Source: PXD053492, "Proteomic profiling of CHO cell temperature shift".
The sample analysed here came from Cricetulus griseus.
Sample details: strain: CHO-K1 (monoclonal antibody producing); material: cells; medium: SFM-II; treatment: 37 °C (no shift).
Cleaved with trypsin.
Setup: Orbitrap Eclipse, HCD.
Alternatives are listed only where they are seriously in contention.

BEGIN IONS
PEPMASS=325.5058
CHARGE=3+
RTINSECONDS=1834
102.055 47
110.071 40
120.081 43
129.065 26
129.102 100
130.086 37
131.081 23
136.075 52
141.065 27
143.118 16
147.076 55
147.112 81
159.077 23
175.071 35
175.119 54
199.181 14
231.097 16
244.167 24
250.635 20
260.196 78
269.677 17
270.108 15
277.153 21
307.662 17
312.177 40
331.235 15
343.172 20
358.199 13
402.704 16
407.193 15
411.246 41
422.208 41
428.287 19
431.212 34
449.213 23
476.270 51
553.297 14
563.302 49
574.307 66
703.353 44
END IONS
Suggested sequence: LGTEYVHR (confidence 99%)
Mods: none
Formula: C43H67N13O13
Error: -2.6 ppm
Bonds covered: 7 of 7
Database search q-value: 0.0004
Observed mass: 973.496 Da
Specificity: one end was not made by the enzyme
Order taken from the database: none
Peaks accounted for: 102.055 imm(E) | 110.071 imm(H) | 136.075 imm(Y) | 143.118 a_2 | 175.119 y_1 | 244.167 a_3 | 312.177 y_2 | 343.172 y_5-H2O^2 | 402.704 y_6^2 | 411.246 y_3 | 422.208 y_7-H2O^2 | 431.212 y_7^2 | 574.307 y_4 | 703.353 y_5